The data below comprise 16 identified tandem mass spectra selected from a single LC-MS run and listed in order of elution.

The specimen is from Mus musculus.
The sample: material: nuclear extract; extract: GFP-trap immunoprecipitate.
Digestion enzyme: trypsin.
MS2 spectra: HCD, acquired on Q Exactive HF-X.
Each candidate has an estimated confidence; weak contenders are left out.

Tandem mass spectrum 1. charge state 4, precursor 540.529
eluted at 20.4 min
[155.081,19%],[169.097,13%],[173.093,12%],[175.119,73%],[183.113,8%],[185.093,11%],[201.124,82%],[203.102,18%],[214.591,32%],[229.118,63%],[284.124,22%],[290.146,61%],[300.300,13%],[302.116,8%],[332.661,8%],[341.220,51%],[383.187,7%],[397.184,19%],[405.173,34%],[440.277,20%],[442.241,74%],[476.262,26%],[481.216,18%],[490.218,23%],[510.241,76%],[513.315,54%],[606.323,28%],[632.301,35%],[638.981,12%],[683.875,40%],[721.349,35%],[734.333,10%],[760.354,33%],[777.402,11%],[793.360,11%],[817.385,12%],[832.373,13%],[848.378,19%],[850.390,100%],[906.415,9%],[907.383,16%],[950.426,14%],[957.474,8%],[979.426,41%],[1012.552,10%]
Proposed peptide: RDTHPGEPEKPPRSSANGVK
Estimated confidence: highly likely
Modifications: none
Formula: C90H147N31O31
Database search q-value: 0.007
Species: Mus musculus
Residues whose order the peaks leave open: R1-H4, P8-K10, P11-K20
Assignments: y(10) (1012.552); y(13)++ (683.875); b(4) (510.241); b(5)+++ (203.102); b(6)++ (332.661); b(7) (793.360); b(7)++ (397.184); b(10)+++ (383.187)

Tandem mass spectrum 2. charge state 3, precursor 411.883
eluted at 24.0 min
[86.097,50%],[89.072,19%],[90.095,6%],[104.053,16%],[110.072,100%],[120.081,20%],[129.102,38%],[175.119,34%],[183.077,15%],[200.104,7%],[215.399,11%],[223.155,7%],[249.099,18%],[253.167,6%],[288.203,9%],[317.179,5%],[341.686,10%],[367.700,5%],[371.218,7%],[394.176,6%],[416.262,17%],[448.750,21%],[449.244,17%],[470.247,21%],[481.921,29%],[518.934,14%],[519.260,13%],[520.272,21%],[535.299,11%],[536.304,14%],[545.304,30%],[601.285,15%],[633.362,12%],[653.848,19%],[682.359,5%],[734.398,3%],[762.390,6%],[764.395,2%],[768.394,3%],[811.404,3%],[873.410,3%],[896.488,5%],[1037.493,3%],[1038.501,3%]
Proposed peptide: NRAQMLASQSK
Estimated confidence: highly likely
Modifications: none
Formula: C49H88N18O17S
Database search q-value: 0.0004
Species: Mus musculus
Residues whose order the peaks leave open: N1-Q4, S8-K11
Assignments: y(4) (449.244); y(5) (520.272); y(6) (633.362); y(6)++ (317.179); y(7) (764.395); b(4) (470.247); b(5) (601.285); y(1)-H2O (129.102); b(7)-NH3 (768.394); imm L/I (86.097); imm M (104.053)

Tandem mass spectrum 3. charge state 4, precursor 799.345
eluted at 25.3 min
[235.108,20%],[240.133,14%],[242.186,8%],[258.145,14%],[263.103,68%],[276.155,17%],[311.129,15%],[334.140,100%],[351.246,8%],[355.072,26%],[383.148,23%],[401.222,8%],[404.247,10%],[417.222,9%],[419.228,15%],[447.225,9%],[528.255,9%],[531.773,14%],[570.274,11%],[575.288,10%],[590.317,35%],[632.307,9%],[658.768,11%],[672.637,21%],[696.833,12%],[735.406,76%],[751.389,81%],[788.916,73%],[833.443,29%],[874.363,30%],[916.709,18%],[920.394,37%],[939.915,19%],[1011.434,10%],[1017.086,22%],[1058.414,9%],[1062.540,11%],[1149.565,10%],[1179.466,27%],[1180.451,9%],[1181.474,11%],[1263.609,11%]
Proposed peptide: FDALKDDDSGDHDQNEENSTQKDGEKEK
Estimated confidence: almost certain
Modifications: none
Formula: C128H196N38O58
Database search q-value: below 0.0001
Species: Mus musculus
Residues whose order the peaks leave open: F1-D2, K5-D8, S9-D11, D13-E16, T20-Q21, K22-D23, G24-E25, E27-K28
Assignments: y(2) (276.155); y(3) (404.247); y(5) (590.317); y(7) (833.443); y(7)++ (417.222); y(9) (1062.540); y(9)++ (531.773); y(10) (1149.565); y(10)++ (575.288); y(11) (1263.609); y(11)++ (632.307); y(12)++ (696.833); y(16)++ (939.915); y(17)+++ (672.637); y(24)+++ (916.709); b(2) (263.103); b(3) (334.140); b(4) (447.225); b(8) (920.394); b(11) (1179.466); b(12)++ (658.768); b(21)++ (1181.474); y(2)-H2O (258.145); b(19)-NH3++ (1058.414); a(2) (235.108); a(4) (419.228); int. LK (242.186)

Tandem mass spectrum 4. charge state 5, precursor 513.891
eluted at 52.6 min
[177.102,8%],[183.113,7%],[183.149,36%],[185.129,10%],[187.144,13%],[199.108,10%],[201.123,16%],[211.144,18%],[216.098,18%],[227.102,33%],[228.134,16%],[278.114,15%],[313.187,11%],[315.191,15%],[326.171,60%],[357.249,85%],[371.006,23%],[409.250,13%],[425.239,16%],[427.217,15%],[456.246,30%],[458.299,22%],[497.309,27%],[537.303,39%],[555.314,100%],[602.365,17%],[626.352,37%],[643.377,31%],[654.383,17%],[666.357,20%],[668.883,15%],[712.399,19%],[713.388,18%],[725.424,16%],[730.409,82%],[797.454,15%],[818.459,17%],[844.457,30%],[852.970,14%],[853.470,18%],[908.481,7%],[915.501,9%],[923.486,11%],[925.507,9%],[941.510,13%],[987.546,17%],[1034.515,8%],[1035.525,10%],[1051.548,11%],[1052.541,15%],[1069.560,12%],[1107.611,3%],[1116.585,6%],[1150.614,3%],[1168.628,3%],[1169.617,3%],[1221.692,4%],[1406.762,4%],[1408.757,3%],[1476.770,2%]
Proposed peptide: KTPEVVQSTRPIIEGSISQGTPIK
Estimated confidence: almost certain
Modifications: none
Formula: C112H193N31O37
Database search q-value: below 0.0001
Species: Mus musculus
Residues whose order the peaks leave open: K1-E4, Q7-I12, S16-I17, Q19-G20, P22-K24
Assignments: y(3) (357.249); y(4) (458.299); y(6) (643.377); y(7) (730.409); y(10) (987.546); y(11) (1116.585); b(4) (456.246); b(5) (555.314); b(6) (654.383); b(12)++ (668.883); b(13)++ (725.424); b(15)++ (818.459); y(5)-H2O (497.309); y(6)-NH3 (626.352); y(6)-H2O++ (313.187); y(7)-H2O (712.399); y(7)-NH3 (713.388); b(5)-H2O (537.303); b(16)-H2O++ (852.970); int. SI-H2O (183.113); int. PI-CO (183.149); int. TP (199.108); int. SI (201.123); int. PI (211.144); int. QS (216.098); int. PE (227.102); int. VQ (228.134); int. PEV (326.171); int. PEVV (425.239); int. TPEV (427.217); b(16)-H2O++ isotope (853.470)

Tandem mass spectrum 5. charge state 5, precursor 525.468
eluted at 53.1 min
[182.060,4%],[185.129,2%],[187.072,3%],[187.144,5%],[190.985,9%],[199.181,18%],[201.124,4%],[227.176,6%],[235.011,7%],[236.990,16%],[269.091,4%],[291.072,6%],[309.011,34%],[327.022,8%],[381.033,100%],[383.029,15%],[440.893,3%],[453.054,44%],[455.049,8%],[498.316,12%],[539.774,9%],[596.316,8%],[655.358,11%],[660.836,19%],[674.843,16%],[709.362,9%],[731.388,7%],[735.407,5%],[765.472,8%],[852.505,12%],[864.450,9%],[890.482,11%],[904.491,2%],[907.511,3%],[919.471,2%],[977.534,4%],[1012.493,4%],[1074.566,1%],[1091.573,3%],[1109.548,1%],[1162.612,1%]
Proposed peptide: VPDRGGRPNEIEPPPPEMPPWQK
Estimated confidence: highly likely
Modifications: none
Formula: C117H179N33O34S
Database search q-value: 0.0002
Residues whose order the peaks leave open: V1-E10, P16-E17, P19-K23
Assignments: y(5) (655.358); y(8) (1012.493); y(9) (1109.548); b(10)++ (539.774); b(11)++ (596.316); b(12)++ (660.836); b(12)+++ (440.893); b(13)++ (709.362); b(17)++ (919.471)

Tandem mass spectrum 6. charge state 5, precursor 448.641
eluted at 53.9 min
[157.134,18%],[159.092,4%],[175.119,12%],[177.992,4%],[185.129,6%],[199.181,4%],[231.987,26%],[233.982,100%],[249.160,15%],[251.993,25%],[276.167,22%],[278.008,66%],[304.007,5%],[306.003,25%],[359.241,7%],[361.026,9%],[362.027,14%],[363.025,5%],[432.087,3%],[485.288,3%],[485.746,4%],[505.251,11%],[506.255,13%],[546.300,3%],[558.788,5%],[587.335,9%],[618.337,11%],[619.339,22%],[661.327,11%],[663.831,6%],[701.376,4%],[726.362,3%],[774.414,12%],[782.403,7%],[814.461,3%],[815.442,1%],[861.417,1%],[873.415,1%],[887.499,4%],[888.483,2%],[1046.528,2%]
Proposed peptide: KEAGTKEEPVAADVINPMALR
Estimated confidence: highly likely
Modifications: none
Formula: C96H163N27O32S
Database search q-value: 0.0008
Species: Mus musculus
Residues whose order the peaks leave open: K1-P9, V10-D13, P17-M18, A19-L20
Assignments: y(1) (175.119); y(3) (359.241); y(5) (587.335); y(6) (701.376); y(7) (814.461); b(9)++ (485.746); b(13)++ (663.831)

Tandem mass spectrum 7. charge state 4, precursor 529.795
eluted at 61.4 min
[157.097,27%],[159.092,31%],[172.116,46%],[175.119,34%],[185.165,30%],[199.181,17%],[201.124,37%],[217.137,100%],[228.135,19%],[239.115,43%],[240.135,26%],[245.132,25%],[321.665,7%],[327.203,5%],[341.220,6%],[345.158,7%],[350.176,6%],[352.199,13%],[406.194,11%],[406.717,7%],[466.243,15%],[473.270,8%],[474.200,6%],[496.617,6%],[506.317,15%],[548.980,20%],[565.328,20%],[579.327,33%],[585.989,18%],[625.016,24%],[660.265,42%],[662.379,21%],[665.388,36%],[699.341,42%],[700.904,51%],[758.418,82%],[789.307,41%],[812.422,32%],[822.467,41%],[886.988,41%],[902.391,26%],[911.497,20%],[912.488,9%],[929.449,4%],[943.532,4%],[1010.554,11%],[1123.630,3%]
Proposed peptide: MLVEKDASLERPIQFALR
Estimated confidence: almost certain
Modifications: none
Formula: C94H158N26O27S
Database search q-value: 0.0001
Species: Mus musculus
Residues whose order the peaks leave open: S8-L9, E10-L17
Assignments: y(1) (175.119); y(9)++ (565.328); y(11)++ (665.388); y(12)++ (700.904); y(13)++ (758.418); y(14)++ (822.467); y(15)++ (886.988); y(17)+++ (662.379); b(2) (245.132); b(6)-NH3 (699.341); b(6)-NH3++ (350.176); a(2) (217.137); int. SL (201.124)

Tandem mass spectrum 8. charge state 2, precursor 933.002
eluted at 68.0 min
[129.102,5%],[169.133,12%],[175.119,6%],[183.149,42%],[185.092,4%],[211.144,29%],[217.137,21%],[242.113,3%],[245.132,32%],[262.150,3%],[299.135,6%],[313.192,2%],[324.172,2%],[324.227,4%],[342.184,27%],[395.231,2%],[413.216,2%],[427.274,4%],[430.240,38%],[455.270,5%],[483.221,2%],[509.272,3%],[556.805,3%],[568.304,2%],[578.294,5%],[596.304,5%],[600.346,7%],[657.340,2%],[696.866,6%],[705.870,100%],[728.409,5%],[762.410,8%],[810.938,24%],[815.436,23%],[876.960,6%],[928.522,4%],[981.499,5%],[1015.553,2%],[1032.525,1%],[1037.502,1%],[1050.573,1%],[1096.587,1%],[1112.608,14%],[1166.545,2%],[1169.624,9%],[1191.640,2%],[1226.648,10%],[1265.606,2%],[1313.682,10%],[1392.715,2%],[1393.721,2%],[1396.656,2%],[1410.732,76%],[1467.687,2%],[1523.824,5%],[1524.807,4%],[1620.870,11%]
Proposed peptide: IMPLPSGGPSISQGLPASR
Estimated confidence: almost certain
Modifications: none
Formula: C81H137N23O25S
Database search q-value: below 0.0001
Species: Mus musculus
Residues whose order the peaks leave open: I1-M2, G14-L15, P16-A17
Assignments: y(1) (175.119); y(2) (262.150); y(4) (430.240); y(6) (600.346); y(7) (728.409); y(8) (815.436); y(9) (928.522); y(10) (1015.553); y(11) (1112.608); y(11)++ (556.805); y(12) (1169.624); y(13) (1226.648); y(14) (1313.682); y(14)++ (657.340); y(15) (1410.732); y(15)++ (705.870); y(16) (1523.824); y(16)++ (762.410); y(17) (1620.870); y(17)++ (810.938); b(2) (245.132); b(3) (342.184); b(4) (455.270); b(11) (1050.573); y(4)-NH3 (413.216); y(15)-H2O (1392.715); y(15)-H2O++ (696.866); b(3)-H2O (324.172); a(2) (217.137); a(4) (427.274); int. PL-CO (183.149); int. PS (185.092); int. PL (211.144); int. PSG (242.113); int. PSGG (299.135); int. PLPS (395.231); int. PSGGPS (483.221); int. PLPSGG (509.272); y(15)-H2O isotope (1393.721)

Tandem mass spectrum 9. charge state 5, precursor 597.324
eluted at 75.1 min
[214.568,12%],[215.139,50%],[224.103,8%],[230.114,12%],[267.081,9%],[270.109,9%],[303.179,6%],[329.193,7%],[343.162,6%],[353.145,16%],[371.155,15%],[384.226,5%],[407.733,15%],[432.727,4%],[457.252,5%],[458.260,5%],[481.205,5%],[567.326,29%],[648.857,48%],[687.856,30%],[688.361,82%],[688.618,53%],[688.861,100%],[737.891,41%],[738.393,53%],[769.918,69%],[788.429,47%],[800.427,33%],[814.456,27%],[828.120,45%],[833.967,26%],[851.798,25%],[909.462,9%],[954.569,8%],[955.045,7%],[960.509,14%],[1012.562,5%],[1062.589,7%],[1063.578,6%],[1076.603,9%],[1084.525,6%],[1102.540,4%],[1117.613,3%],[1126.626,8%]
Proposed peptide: TIESATQQTDKLKELYGQVLYRLER
Estimated confidence: highly likely
Modifications: none
Formula: C131H216N36O43
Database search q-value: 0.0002
Species: Mus musculus
Residues whose order the peaks leave open: T1-I2, E3-Q7, T9-D10, K11-L12, E14-L15, G17-R25
Assignments: y(9)++ (567.326); y(10)++ (648.857); y(12)++ (769.918); y(13)++ (833.967); y(15)++ (954.569); y(17)++ (1062.589); y(18)++ (1126.626); b(2) (215.139); y(18)-H2O++ (1117.613); int. TDKL (458.260)

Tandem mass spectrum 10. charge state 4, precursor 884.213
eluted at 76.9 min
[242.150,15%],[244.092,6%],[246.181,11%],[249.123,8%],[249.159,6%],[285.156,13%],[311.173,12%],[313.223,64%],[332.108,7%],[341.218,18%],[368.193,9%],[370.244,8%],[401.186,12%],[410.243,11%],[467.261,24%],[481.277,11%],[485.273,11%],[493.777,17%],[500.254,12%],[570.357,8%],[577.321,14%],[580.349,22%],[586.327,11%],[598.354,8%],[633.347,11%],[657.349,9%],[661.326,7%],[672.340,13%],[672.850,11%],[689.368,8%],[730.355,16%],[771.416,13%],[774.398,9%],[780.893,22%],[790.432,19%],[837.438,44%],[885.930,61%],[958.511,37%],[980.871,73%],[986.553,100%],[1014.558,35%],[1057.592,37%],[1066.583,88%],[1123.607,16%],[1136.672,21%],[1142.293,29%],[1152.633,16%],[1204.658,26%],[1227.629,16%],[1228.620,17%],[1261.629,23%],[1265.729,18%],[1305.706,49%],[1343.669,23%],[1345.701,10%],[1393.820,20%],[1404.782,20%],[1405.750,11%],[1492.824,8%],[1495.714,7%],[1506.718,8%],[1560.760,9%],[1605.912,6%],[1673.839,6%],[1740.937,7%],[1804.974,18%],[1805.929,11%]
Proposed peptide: ALESIKELQSEDYLQIITDEEALKIRENDK
Estimated confidence: highly likely
Modifications: none
Formula: C153H253N39O56
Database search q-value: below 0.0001
Species: Mus musculus
Residues whose order the peaks leave open: A1-E7, L8-Q9, S10-E11, L14-I16, T18-D19, E20-K24, R26-K30
Assignments: y(5) (661.326); y(6) (774.398); y(11)++ (672.850); y(13) (1560.760); y(13)++ (780.893); y(14) (1673.839); y(14)++ (837.438); y(17)++ (1014.558); y(21)++ (1261.629); b(7) (771.416); b(11) (1228.620); b(12) (1343.669); b(12)++ (672.340); b(13) (1506.718); b(25)+++ (958.511); int. ALK (313.223); int. SED (332.108)

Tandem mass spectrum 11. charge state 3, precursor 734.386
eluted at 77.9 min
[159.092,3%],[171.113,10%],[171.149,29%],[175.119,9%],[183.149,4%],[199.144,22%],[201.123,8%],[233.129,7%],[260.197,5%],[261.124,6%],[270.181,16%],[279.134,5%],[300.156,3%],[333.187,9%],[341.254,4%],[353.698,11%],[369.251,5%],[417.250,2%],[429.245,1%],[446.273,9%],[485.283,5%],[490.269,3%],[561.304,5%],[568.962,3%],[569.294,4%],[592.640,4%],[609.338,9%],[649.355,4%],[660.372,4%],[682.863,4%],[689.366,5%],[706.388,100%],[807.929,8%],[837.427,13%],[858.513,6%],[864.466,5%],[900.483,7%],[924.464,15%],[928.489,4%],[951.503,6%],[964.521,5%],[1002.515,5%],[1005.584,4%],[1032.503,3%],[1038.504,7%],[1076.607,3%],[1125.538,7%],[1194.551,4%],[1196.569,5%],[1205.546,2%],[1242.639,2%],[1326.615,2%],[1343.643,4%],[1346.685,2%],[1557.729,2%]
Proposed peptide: VVAVFKDVFASNSMPYIGTR
Estimated confidence: almost certain
Modifications: none
Formula: C101H157N25O28S
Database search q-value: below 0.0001
Species: Mus musculus
Residues whose order the peaks leave open: F5-K6, D7-V8, G18-T19
Assignments: y(1) (175.119); y(3) (333.187); y(4) (446.273); y(5) (609.338); y(6) (706.388); y(6)++ (353.698); y(7) (837.427); y(8) (924.464); y(9) (1038.504); y(10) (1125.538); y(11) (1196.569); y(12) (1343.643); y(14) (1557.729); b(2) (199.144); b(3) (270.181); b(4) (369.251); b(8) (858.513); b(9) (1005.584); b(10) (1076.607); b(13)++ (682.863); y(4)-NH3 (429.245); y(6)-NH3 (689.366); y(12)-NH3 (1326.615); a(2) (171.149); a(4) (341.254); int. VA (171.113); int. PY-CO (233.129); int. PY (261.124); int. VAVF (417.250); int. VFKD (490.269)

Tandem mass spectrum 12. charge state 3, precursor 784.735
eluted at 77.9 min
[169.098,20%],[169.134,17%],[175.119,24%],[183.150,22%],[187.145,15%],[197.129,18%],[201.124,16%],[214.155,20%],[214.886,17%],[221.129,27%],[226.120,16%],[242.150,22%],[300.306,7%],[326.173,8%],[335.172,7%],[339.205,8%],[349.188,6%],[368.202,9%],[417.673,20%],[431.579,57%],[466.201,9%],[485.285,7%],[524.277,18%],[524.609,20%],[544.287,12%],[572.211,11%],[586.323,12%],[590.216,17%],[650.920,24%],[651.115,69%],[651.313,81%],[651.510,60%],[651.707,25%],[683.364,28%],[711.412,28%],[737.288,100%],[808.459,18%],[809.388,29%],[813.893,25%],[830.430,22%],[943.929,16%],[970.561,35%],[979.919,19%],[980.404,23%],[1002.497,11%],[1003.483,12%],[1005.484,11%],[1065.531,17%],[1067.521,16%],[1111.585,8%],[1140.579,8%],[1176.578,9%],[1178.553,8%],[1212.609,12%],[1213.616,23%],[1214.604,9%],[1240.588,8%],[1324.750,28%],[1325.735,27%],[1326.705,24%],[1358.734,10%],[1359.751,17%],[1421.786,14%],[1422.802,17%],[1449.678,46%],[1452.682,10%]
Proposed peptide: HSDSYFPPPPGTVGGPVLEALSK
Estimated confidence: highly likely
Modifications: none
Formula: C108H162N26O33
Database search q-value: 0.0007
Residues whose order the peaks leave open: H1-Y5, P10-V13, G14-A20, L21-K23
Assignments: y(10) (970.561); y(14) (1324.750); y(15) (1421.786); y(15)++ (711.412); y(17)++ (808.459); b(5) (590.216); b(6) (737.288); b(7)++ (417.673); b(8)++ (466.201); b(20)++ (1003.483); y(4)-NH3++ (201.124); b(5)-H2O (572.211); int. PPPG (349.188)

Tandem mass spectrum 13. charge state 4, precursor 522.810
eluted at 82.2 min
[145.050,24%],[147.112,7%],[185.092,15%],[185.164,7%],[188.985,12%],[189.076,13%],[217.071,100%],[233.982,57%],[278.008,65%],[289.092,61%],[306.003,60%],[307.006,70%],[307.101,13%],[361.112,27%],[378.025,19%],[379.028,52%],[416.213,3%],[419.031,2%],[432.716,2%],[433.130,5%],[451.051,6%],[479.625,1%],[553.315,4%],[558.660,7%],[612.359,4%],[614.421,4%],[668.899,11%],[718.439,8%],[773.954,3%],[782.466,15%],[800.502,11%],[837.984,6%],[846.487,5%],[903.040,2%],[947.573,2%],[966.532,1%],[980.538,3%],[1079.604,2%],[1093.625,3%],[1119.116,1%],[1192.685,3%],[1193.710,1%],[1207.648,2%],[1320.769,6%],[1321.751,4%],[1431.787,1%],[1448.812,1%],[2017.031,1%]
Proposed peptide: [+42.0106]-AAVLQQVLERPELNKLPK
Estimated confidence: highly likely
Modifications: acetylation on the N-terminus
Formula: C94H162N26O27
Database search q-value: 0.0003
Species: Mus musculus
Residues whose order the peaks leave open: A1-A2, E9-P17
Assignments: y(1) (147.112); y(10)++ (612.359); y(11)++ (668.899); y(12)++ (718.439); y(13)++ (782.466); y(14)++ (846.487); y(15)++ (903.040); b(2) (185.092); y(13)-NH3++ (773.954); y(14)-NH3++ (837.984)

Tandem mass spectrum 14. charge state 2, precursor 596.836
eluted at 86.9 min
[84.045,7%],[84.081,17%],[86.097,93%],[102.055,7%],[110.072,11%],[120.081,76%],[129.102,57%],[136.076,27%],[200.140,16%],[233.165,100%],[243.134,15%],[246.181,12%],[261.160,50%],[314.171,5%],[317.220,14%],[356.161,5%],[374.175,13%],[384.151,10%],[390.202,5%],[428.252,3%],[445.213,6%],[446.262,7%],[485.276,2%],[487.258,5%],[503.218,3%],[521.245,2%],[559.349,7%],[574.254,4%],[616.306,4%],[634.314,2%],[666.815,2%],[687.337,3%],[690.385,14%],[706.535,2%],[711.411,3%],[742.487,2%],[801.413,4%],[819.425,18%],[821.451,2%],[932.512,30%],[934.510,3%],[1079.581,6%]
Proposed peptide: LFLEMLEAKV
Estimated confidence: almost certain
Modifications: none
Formula: C56H93N11O15S
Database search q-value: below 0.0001
Residues whose order the peaks leave open: K9-V10
Assignments: y(2) (246.181); y(3) (317.220); y(4) (446.262); y(5) (559.349); y(6) (690.385); y(7) (819.425); y(8) (932.512); y(9) (1079.581); b(2) (261.160); y(4)-H2O (428.252); y(7)-H2O (801.413); b(4)-H2O (485.276); a(2) (233.165); int. AK (200.140); int. LE (243.134); int. LEA (314.171); int. LEM-H2O (356.161); int. LEM (374.175); int. FLE (390.202); int. MLEA (445.213); int. LEML (487.258); int. EMLE (503.218); int. FLEM (521.245); imm E-H2O (84.045); imm K-NH3 (84.081); imm L/I (86.097); imm E (102.055); imm F (120.081)

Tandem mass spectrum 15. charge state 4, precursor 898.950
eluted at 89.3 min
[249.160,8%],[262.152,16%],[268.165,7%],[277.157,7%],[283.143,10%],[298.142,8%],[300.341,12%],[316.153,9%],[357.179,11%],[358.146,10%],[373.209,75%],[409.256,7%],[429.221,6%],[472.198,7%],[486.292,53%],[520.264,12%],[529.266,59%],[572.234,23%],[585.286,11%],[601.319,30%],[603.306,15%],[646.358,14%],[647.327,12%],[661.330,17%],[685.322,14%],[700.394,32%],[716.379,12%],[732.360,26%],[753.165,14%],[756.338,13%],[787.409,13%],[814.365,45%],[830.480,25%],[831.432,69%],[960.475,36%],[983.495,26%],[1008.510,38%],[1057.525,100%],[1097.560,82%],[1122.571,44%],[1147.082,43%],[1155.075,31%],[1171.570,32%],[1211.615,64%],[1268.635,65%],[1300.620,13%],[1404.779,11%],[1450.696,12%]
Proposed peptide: DISSSLIALADKHAREVEEEVENPEMVDLPEK
Estimated confidence: highly likely
Modifications: none
Formula: C153H250N40O57S
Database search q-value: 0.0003
Species: Mus musculus
Residues whose order the peaks leave open: D1-S3, S4-L6, L9-E20, P30-K32
Assignments: y(3) (373.209); y(4) (486.292); y(5) (601.319); y(6) (700.394); y(7) (831.432); y(8) (960.475); y(9) (1057.525); y(9)++ (529.266); y(10) (1171.570); y(11) (1300.620); b(3) (316.153); b(6) (603.306); b(7) (716.379); b(8) (787.409); b(20)++ (1097.560); b(21)++ (1147.082); b(22)++ (1211.615); b(23)++ (1268.635); y(9)-H2O++ (520.264); y(13)-NH3++ (756.338); b(3)-H2O (298.142); b(5)-H2O (472.198); b(6)-H2O (585.286); int. PEM (358.146); int. PEMVDL (685.322)

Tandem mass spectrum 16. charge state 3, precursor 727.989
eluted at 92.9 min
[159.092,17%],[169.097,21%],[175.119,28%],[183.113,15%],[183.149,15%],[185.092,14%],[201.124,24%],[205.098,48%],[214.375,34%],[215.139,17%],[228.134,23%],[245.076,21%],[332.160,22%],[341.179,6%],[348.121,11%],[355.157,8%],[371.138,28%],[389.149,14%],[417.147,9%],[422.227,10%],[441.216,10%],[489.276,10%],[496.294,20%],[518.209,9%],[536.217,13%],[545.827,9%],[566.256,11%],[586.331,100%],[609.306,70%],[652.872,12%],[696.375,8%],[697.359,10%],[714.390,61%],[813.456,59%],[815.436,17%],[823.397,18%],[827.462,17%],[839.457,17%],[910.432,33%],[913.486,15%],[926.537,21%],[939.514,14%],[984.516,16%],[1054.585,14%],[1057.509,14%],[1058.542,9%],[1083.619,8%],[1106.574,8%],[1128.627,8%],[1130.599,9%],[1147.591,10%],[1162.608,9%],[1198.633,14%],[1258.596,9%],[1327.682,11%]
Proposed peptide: EMQFITMDEFSDVPAYMK
Estimated confidence: highly likely
Modifications: none
Formula: C97H144N20O31S3
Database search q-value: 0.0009
Species: Mus musculus
Residues whose order the peaks leave open: E1-Q3, I5-E9, D12-V13, P14-A15, Y16-K18
Assignments: y(3) (441.216); y(5) (609.306); y(7) (823.397); y(8) (910.432); y(9) (1057.509); b(3) (389.149); b(4) (536.217); b(3)-H2O (371.138); b(4)-H2O (518.209)